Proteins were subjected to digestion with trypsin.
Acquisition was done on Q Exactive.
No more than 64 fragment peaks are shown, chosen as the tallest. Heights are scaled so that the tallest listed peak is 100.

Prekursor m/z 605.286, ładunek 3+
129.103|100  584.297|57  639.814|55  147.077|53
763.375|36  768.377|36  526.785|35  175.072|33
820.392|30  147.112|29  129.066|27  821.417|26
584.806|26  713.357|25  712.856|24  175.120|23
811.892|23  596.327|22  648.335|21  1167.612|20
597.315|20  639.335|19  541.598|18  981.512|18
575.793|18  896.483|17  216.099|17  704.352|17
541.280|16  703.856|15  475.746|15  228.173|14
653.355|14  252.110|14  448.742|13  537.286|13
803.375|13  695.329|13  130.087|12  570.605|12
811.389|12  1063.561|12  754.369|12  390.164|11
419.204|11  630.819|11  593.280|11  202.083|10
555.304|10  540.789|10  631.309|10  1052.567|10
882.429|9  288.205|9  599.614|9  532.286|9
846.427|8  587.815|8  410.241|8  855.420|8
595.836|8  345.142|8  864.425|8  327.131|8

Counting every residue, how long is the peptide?
Number of residues: 16.

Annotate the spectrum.
a2 147.077 | b2 175.072 | y1 175.120 | int. SN 202.083 | int. NT 216.099 | int. VK 228.173 | int. NH 252.110 | y2 288.205 | int. NTE-H2O 327.131 | int. NTE 345.142 | b4 390.164 | y7++ 448.742 | y9++ 526.785 | y10-NH3++ 575.793 | y10++ 584.297 | prec-NH3+++ 599.614 | y11-H2O++ 639.335 | y11-NH3++ 639.814 | y11++ 648.335 | y5 653.355 | y12-H2O++ 703.856 | y12-NH3++ 704.352 | y12++ 712.856 | y12++ isotope 713.357 | y13-H2O++ 754.369 | y13++ 763.375 | y6 768.377 | y14-H2O++ 811.389 | y14-NH3++ 811.892 | y14++ 820.392 | y7 896.483 | y9 1052.567 | y10 1167.612

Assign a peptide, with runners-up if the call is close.
SSNTEQN[Deamidated]GVKDNNHLR
Posterior probability: 0.99

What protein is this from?
Tudor domain-containing protein 3 (TDRD3, Q9H7E2, Homo sapiens), residues 303 to 318.

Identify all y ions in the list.
y1, y2, y5, y6, y7, y9, y10, y11, y12, y13 and y14.

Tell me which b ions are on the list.
b2 and b4.

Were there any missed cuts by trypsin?
1 altogether: after K10.